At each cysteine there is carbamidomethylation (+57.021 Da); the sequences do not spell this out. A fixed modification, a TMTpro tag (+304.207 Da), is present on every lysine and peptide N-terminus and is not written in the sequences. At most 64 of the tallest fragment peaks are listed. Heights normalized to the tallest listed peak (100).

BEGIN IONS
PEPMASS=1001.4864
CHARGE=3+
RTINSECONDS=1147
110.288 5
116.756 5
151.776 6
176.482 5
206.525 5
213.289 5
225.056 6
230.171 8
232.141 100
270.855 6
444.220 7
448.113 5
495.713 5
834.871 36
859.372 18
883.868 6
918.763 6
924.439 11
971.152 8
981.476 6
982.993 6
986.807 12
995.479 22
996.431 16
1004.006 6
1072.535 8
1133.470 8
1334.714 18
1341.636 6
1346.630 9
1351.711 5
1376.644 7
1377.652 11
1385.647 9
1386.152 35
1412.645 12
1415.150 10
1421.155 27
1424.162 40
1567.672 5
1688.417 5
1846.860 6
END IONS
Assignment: KGHCQDINECRHPGTCPDGR
Probability: 90%
Also possible: none
PTMs: only the fixed ones
Elemental formula: C109[13C]14H198N38[15N]4O39S3
Calculated monoisotopic mass: 3001.4315 Da
Precursor mass error: +2.0 ppm
Share of listed intensity explained: 54%
Bond coverage: 6 of 19
Protein match: Latent-transforming growth factor beta-binding protein 2 (LTBP2, Q14767)
Residues: 965-984
Precursor neutral mass: 3001.437 Da
Stretches of unproven order: G2-D6, I7-R11, P13-C16, P17-D18, G19-R20
Assignments:
232.141	y2
444.220	y4
834.871	y14 2+
859.372	y8
883.868	y15-NH3 2+
995.479	prec-H2O 3+
996.431	y9
1004.006	b11 2+
1072.535	b12 2+
1133.470	y19 2+
1334.714	b6
1377.652	b18-NH3 2+
1386.152	b18 2+

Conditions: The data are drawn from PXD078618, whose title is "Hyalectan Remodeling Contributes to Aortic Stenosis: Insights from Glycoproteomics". The sample originates from Homo sapiens. Glycoproteomic profiling of human aortic valve leaflets to study extracellular matrix and proteoglycan (hyalectan) remodeling in calcific aortic valve disease. Control valves from transplant donors were compared with noncalcified and calcified regions of diseased valves, multiplexed by TMTpro labelling with a pooled reference channel. Experimental condition: material: aortic valve leaflet; extract: guanidine HCl extract, glycopeptide enriched (HILIC-Z); multiplexed groups: control valve, noncalcified and calcified regions of diseased valve, pooled reference. The proteins underwent trypsin digestion. MS2 spectra: HCD, acquired on Orbitrap Ascend.